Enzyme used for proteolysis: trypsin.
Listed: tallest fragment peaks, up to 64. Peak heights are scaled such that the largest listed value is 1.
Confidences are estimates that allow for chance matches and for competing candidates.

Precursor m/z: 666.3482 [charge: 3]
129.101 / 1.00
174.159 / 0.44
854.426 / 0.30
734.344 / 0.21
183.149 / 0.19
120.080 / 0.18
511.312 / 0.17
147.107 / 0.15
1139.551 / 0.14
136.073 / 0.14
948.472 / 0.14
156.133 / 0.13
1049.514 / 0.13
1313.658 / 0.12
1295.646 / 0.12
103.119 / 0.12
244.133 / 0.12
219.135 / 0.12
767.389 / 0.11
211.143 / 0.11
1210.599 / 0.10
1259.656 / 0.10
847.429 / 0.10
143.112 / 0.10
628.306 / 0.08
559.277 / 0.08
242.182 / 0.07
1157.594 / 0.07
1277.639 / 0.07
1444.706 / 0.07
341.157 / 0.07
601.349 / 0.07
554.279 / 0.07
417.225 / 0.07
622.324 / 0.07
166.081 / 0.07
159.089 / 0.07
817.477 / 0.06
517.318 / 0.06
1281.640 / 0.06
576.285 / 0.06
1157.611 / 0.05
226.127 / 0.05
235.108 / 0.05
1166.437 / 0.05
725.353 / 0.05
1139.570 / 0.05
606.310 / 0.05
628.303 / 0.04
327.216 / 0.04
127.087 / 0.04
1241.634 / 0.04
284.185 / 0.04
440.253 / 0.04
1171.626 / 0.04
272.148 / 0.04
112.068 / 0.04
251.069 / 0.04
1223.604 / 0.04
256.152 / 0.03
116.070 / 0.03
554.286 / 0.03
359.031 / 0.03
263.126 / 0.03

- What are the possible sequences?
  PLATGIYAAGEVSGGVHGANR (good) / PIATGIYAAGEVSGGVHGANR (speculative)
These differ only by I and L, which have the same mass.

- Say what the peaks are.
  Imm-Y = 136.073, a2 = 183.149, b2 = 211.143, int. VSG = 244.133, y4 = 417.225, b5 = 440.253, y5 = 554.279, y8 = 767.389, y9 = 854.426, y12 = 1139.551, y13 = 1210.599, y14 = 1281.640, y15 = 1444.706

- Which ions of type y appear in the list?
  y4, y5, y8, y9, y12, y13, y14 and y15.

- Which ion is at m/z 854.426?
  The ion y9 accounts for m/z 854.426: the last 9 residues (SGGVHGANR), charge 1+.

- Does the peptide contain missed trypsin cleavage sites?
  Missed sites: 0.

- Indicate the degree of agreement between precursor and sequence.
  The m/z should be 666.3448 in theory, so the error is +5.1 ppm.